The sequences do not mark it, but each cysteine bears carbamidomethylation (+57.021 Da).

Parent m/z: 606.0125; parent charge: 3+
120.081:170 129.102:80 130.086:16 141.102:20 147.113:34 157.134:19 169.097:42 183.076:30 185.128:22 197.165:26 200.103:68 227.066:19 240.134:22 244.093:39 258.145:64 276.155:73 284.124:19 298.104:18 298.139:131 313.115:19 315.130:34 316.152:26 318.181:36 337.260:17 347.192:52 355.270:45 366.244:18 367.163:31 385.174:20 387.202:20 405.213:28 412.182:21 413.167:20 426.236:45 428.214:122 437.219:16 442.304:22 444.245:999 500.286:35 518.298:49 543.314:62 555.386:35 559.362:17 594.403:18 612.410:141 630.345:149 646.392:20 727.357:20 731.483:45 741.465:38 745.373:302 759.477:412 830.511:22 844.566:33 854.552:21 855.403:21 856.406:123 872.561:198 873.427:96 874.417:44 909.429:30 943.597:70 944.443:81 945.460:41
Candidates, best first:
1) KLLSLGFLAQDSVPAEK, 99%
Mods: none; Chemical formula: C83H138N20O25; Error: +0.8 ppm; Bonds covered: 14 of 16; Precursor neutral mass: 1815.016 Da; Residues whose order the peaks leave open: K1-L3
What each peak is: immonium F at 120.081 | y1-18 at 129.102 | y1-17 at 130.086 | PA-28 internal at 141.102 | y1 at 147.113 | LA-28 internal at 157.134 | PA internal at 169.097 | LA internal at 185.128 | AQ internal at 200.103 | QD internal at 244.093 | y2-18 at 258.145 | y2 at 276.155 | PAE internal at 298.139 | AQD internal at 315.130 | LGF internal at 318.181 | b3-18 at 337.260 | y3 at 347.192 | b3 at 355.270 | SLGF internal at 405.213 | y4-18 at 426.236 | y8-18^2 at 428.214 | y8^2 at 437.219 | b4 at 442.304 | y4 at 444.245 | y5 at 543.314 | b5 at 555.386 | b6-18 at 594.403 | b6 at 612.410 | y6 at 630.345 | y7-18 at 727.357 | a7 at 731.483 | b7-18 at 741.465 | y7 at 745.373 | b7 at 759.477 | a8 at 844.566 | b8-18 at 854.552 | y8-17 at 856.406 | b8 at 872.561 | y8 at 873.427 | b9 at 943.597

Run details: Recorded for this sample: run type: standard. Fragmentation by HCD. Material: synthetic peptides.